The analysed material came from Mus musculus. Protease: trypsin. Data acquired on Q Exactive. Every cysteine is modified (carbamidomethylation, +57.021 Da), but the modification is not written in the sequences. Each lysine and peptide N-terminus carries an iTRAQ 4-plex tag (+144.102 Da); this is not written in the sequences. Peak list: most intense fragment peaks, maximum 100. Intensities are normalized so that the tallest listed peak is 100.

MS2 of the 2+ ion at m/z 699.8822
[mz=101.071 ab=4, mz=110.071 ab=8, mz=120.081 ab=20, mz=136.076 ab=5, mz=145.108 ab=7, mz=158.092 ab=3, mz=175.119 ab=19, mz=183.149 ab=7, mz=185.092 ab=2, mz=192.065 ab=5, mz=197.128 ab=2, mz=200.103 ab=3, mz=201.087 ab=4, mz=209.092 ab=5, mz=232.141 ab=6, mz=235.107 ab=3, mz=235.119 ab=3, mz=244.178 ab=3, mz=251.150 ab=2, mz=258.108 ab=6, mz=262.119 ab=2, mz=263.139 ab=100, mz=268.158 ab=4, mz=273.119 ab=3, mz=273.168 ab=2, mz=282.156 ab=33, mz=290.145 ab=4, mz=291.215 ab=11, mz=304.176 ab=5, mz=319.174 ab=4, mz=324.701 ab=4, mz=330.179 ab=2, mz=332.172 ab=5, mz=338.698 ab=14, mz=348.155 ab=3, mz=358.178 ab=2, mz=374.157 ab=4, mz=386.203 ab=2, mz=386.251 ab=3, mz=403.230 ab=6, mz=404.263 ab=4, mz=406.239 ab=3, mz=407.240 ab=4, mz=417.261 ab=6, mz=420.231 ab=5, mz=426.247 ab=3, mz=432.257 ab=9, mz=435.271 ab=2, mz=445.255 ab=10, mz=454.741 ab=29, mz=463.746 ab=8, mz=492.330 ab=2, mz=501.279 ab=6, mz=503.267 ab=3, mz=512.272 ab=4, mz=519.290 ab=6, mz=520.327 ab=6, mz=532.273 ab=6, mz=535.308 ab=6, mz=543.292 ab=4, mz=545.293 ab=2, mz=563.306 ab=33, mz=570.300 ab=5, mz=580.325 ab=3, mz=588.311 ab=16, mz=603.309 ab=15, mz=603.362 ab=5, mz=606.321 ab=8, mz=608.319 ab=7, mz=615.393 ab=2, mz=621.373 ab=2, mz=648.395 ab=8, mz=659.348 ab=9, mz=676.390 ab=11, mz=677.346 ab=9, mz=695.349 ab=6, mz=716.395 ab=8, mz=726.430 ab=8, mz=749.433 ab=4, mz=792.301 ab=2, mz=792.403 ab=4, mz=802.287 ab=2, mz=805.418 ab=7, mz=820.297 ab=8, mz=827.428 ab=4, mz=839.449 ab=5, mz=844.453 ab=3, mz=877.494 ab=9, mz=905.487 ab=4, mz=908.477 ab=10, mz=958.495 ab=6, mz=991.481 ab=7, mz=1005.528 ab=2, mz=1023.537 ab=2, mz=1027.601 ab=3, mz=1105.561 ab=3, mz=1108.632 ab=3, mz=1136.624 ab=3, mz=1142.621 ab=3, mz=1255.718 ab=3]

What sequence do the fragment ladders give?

Neutral mass 1397.750 Da (precursor m/z 699.8822, 2+).

The b-ion series, read from the N-terminus, with a start of 1.007 (one proton):
b1 232.141: +231.134 = S with the terminal +144.10
b3 426.247: +194.106 = perhaps P + P
b4 563.306: +137.059 = H
b5 676.390: +113.084 = L/I
b6 839.449: +163.059 = Y
b8 1023.537: +184.088 = a gap that could be P + S
b9 1136.624: +113.087 = L/I
Step from the last b ion to MH+ less water: 244.12 = a gap that could be F + P, or L/I + M

These steps get as far as S<194.106>HLY<184.088>L<244.12>, leaving the gaps open. L = Leu or Ile.

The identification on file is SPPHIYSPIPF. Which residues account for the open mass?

194.106 = PP (calculated 194.106)
184.088 = SP (calculated 184.085)
244.12 = PF (calculated 244.121)
Calculated mass 1397.747 Da; observed 1397.750 Da.

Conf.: very strong, 99%
Peak identities: 263.139 is y2, 232.141 is b1, 426.247 is b3, 563.306 is b4, 676.390 is b5, 338.698 is b5++, 839.449 is b6, 420.231 is b6++, 463.746 is b7++, 1023.537 is b8, 512.272 is b8++, 1136.624 is b9, 545.293 is b4-H2O, 908.477 is b7-H2O, 454.741 is b7-H2O++, 1005.528 is b8-H2O, 503.267 is b8-H2O++, 535.308 is a4, 648.395 is a5, 1108.632 is a9, 332.172 is internal-PPH, 348.155 is internal-YSP, 445.255 is internal-PPHI, 608.319 is internal-PPHIY, 695.349 is internal-PPHIYS, 110.071 is imm. H, 120.081 is imm. F, 136.076 is imm. Y, 145.108 is tag ion